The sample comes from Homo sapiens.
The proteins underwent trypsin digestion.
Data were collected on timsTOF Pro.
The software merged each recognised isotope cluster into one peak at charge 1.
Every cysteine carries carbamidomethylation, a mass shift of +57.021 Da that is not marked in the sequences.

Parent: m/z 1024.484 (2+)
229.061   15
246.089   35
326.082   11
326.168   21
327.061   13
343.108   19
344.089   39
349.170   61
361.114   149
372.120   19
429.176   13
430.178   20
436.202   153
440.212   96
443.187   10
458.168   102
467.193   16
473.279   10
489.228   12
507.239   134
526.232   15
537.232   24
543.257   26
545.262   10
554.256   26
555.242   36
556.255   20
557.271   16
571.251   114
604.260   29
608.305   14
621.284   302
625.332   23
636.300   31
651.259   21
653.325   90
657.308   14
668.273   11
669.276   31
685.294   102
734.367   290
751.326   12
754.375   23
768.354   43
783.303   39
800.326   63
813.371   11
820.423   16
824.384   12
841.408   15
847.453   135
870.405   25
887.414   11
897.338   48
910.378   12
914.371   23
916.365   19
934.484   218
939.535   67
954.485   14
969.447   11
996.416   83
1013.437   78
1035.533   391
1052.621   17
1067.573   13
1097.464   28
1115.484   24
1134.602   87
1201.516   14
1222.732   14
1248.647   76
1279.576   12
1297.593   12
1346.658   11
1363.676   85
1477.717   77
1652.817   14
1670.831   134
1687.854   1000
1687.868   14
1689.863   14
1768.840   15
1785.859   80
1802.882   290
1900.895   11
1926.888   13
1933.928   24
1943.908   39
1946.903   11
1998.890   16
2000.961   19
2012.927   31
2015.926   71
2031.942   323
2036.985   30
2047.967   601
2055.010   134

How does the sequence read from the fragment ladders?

The precursor sits at m/z 1024.484 with charge 2+, so the neutral mass is 2046.953 Da.

Here is the y series, read from the C-terminus and starting from water plus a proton (19.018):
y 349.170: +330.152 = a stretch of undetermined residues
y 436.202: +87.032 = S
y 507.239: +71.037 = A
y 621.284: +114.045 = N
y 734.367: +113.083 = L/I
y 847.453: +113.086 = L/I
y 934.484: +87.031 = S
y 1035.533: +101.049 = T
y 1134.602: +99.069 = V
y 1248.647: +114.045 = N
y 1363.676: +115.029 = D
y 1477.717: +114.041 = N
y 1687.854: +210.137 = a gap, perhaps L/I + P
y 1802.882: +115.028 = D
y 1933.928: +131.046 = M
Interval from the last y ion to the full peptide (MH+): 114.03 = N

b series, N-terminal residue first, counted from a proton (1.007):
b2 246.089: +245.082 = a gap, perhaps M + N
b3 361.114: +115.025 = D
b4 458.168: +97.054 = P
b5 571.251: +113.083 = L/I
b6 685.294: +114.043 = N
b7 800.326: +115.032 = D
b8 914.371: +114.045 = N
b9 1013.437: +99.066 = V
b11 1201.516: +188.079 = a gap, perhaps G + M, or S + T

That gives NMDPLNDNVTSLLNAS{330.152}; these steps do not settle the rest. Each L may be isoleucine.

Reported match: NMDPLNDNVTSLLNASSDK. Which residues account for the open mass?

330.152 Da is SDK, whose residues add up to 330.154.
Whole peptide: calculated 2046.953 Da, measured 2046.953.

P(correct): 99%
Marked peaks: 229.061 b2-NH3, 246.089 b2, 343.108 b3-H2O, 344.089 b3-NH3, 349.170 y3, 361.114 b3, 430.178 a4, 436.202 y4, 440.212 internal DPLN, 443.187 internal NDNV, 458.168 b4, 489.228 y5-H2O, 507.239 y5, 543.257 a5, 554.256 internal PLNDN, 571.251 b5, 604.260 y6-NH3, 621.284 y6, 653.325 internal PLNDNV, 657.308 a6, 668.273 b6-NH3, 685.294 b6, 734.367 y7, 783.303 b7-NH3, 800.326 b7, 847.453 y8, 897.338 b8-NH3, 914.371 b8, 934.484 y9, 996.416 b9-NH3, 1013.437 b9, 1035.533 y10, 1097.464 b10-NH3, 1134.602 y11, 1201.516 b11, 1248.647 y12, 1297.593 b12-NH3, 1346.658 y13-NH3, 1363.676 y13, 1477.717 y14, 1670.831 y16-NH3, 1687.854 y16, 1768.840 b17-H2O, 1785.859 y17-NH3, 1802.882 y17, 1933.928 y18, 2047.967 precursor